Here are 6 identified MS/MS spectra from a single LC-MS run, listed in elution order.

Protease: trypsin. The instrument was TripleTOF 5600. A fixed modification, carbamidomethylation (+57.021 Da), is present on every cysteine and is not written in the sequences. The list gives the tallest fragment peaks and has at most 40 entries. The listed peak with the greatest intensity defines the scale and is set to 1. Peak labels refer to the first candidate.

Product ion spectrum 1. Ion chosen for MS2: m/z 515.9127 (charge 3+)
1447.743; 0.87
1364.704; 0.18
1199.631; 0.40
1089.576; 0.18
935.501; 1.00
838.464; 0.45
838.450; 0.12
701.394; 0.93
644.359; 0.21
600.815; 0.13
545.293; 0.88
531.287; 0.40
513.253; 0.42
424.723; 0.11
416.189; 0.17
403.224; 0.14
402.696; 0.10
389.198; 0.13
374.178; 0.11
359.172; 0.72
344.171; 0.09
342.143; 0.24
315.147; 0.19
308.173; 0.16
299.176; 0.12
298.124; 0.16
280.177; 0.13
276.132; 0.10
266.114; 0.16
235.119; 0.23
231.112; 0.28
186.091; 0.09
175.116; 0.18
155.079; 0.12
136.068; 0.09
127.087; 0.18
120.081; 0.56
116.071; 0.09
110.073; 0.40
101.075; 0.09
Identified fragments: 175.116: y1 +R, 403.224: y3 +VE, 531.287: y4 +Q, 701.394: y6 +GI, 838.450: y7 +H, 935.501: y8 +P, 1089.576: y10 +GP, 545.293: y10++, 1364.704: y12 +FQ, 1199.631: y11-H2O, 231.112: b2-H3PO4, 359.172: b3-H3PO4, 416.189: b4-H3PO4, 374.178: b7-H3PO4++, 402.696: b8-H3PO4++, 235.119: int(PH), 276.132: int(FQ), 308.173: int(HGI), 110.073: immonium H, 120.081: immonium F
Peptide call: T(+79.97)FQGPPHGIQVER (confidence 0.99)

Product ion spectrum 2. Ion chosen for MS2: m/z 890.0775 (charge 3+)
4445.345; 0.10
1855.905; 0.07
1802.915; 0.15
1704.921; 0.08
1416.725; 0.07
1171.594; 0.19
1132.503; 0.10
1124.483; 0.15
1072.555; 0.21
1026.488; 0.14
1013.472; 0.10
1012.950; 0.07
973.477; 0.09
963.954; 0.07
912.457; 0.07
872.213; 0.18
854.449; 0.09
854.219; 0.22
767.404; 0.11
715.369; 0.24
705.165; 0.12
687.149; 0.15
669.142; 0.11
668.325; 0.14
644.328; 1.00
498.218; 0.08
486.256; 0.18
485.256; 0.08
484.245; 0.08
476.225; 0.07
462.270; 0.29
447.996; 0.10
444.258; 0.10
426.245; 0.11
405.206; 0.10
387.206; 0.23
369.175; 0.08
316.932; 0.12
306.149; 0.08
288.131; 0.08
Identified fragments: 644.328: y6, 715.369: y7 +A, 1124.483: y12, 1132.503: y27++, 306.149: b3 +FAS, 405.206: b4 +V, 973.477: b12, 1072.555: b13 +V, 1171.594: b14 +V, 1416.725: b17 +SSA, 912.457: y10-H3PO4, 1026.488: y12-H3PO4, 288.131: b3-H2O, 387.206: b4-H2O, 1855.905: b24-H3PO4
Peptide call: FASVPSGGGGGVVVSSAGAGGGS(+79.97)AAPAAEEK (confidence 0.90)

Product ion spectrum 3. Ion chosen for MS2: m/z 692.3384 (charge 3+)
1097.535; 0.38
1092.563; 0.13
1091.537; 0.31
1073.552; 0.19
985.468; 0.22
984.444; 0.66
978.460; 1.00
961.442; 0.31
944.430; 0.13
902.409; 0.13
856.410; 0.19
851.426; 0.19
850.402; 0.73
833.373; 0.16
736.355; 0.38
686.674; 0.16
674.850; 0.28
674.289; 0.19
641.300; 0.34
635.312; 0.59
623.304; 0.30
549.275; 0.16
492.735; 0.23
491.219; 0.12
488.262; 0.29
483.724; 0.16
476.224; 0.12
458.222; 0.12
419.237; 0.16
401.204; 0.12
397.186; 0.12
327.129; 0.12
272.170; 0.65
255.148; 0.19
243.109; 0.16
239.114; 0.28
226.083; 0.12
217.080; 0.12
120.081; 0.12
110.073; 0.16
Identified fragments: 272.170: y2 +PR, 635.312: y5 +FSE, 736.355: y6 +T, 850.402: y7 +N, 978.460: y8 +Q, 1091.537: y9 +L, 239.114: b2 +HT, 641.300: b6, 856.410: b8 +TN, 984.444: b9 +Q, 492.735: b9++, 1097.535: b10 +L, 549.275: b10++, 902.409: b16++, 255.148: y2-NH3, 833.373: y7-NH3, 961.442: y8-NH3, 1073.552: y9-H2O, 476.224: b5-H2O, 623.304: b6-H2O, 483.724: b9-H2O++, 686.674: p-NH3+++, 217.080: int(SE), 243.109: int(NQ), 491.219: int(FTNQ), 110.073: immonium H, 120.081: immonium F
Peptide call: HTPGTFTNQLQNTFSEPR (confidence 0.99)

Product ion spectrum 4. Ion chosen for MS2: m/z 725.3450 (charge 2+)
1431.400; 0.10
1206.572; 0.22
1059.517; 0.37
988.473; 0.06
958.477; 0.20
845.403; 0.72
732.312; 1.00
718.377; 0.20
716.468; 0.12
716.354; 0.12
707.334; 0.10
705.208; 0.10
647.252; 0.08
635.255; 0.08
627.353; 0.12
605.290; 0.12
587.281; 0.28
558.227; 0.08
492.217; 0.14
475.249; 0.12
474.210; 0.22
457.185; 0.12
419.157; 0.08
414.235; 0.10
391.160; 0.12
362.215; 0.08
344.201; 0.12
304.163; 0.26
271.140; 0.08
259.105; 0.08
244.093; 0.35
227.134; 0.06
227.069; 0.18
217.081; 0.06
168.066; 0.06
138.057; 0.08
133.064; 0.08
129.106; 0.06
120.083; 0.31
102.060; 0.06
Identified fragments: 304.163: y2 +ER, 635.255: y5 +DTD, 732.312: y6 +P, 845.403: y7 +L, 958.477: y8 +I, 1059.517: y9 +T, 244.093: b2 +DQ, 391.160: b3 +F, 492.217: b4 +T, 605.290: b5 +I, 718.377: b6 +L, 227.069: b2-NH3, 587.281: b5-H2O, 716.354: p-H2O++, 217.081: int(DT), 120.083: immonium F
Peptide call: DQFTILPDTDER (confidence 0.99)

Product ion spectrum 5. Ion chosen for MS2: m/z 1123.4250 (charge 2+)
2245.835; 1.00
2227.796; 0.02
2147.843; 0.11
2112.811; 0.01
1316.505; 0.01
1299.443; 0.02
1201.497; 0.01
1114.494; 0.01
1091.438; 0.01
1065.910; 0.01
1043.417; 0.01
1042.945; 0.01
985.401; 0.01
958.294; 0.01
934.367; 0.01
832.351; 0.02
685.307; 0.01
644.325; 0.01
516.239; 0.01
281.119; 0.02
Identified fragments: 685.307: y6, 832.351: y7 +M(+15.99), 516.239: b4, 644.325: b5 +K, 1299.443: b10, 2112.811: b17, 1201.497: b10-H3PO4, 1316.505: b11-H3PO4, 934.367: b16-H3PO4++, 2245.835: p
Peptide call: KEEEKEES(+79.97)DDDM(+15.99)GFSLFD (confidence 0.90)

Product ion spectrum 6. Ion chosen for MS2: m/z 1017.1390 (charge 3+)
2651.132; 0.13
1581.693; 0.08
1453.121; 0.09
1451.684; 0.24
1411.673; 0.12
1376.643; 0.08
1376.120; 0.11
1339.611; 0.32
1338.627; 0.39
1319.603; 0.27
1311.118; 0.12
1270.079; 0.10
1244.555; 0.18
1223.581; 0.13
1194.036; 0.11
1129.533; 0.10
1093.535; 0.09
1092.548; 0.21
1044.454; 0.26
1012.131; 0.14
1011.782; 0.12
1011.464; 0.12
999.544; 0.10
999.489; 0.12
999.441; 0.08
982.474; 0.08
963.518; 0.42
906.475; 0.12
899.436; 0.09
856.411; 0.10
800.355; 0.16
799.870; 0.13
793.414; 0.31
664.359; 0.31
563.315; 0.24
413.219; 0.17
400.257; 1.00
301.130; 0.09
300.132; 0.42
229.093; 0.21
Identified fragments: 400.257: y4, 563.315: y5 +Y, 664.359: y6 +T, 793.414: y7 +E, 963.518: y9 +GL, 1092.548: y10 +E, 1223.581: y11 +M, 1338.627: y12 +D, 1451.684: y13 +I, 229.093: b2 +NN, 300.132: b3 +A, 413.219: b4 +I, 899.436: b8, 1093.535: b10 +GH, 799.870: b14++, 856.411: b15++ +I, 1581.693: b14-NH3, 1011.464: p-NH3+++
Peptide call: NNAIVCNIGHFDNEIDMEGLETYPGVK (confidence 0.99)